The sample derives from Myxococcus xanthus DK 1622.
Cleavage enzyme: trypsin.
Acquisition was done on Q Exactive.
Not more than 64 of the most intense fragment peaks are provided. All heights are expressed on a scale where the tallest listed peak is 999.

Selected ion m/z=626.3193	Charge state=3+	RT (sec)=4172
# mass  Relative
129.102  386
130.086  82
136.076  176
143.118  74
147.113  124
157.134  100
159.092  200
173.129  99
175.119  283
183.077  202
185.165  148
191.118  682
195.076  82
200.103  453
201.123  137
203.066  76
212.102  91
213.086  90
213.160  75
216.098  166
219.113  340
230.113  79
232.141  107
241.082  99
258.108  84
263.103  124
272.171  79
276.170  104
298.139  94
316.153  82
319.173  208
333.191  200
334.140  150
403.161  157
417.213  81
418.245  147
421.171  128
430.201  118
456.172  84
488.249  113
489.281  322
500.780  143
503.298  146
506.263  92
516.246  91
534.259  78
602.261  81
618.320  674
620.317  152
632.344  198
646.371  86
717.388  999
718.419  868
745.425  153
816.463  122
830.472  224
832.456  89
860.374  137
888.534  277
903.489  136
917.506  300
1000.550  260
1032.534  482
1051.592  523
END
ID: QESQFKEPSALEGLWK
Conf.: 0.99
PTMs: none | Theoretical neutral mass: 1875.9367 Da | Explained intensity: 23% | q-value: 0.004 | Taxon: Myxococcus xanthus | Measured neutral mass: 1875.936 Da | Residues the ladder does not order: Q1-E2, S3-E7, G13-L14
Matched peaks: 147.113 [y(1)], 333.191 [y(2)], 503.298 [y(4)], 632.344 [y(5)], 745.425 [y(6)], 816.463 [y(7)], 903.489 [y(8)], 1000.550 [y(9)], 500.780 [y(9)^2+], 258.108 [b(2)], 129.102 [y(1)-H2O], 130.086 [y(1)-NH3], 241.082 [b(2)-NH3], 456.172 [b(4)-NH3], 602.261 [b(5)-H2O], 860.374 [b(7)-NH3], 430.201 [b(7)-H2O^2+], 230.113 [a(2)], 620.317 [p-H2O^3+], 159.092 [imm W]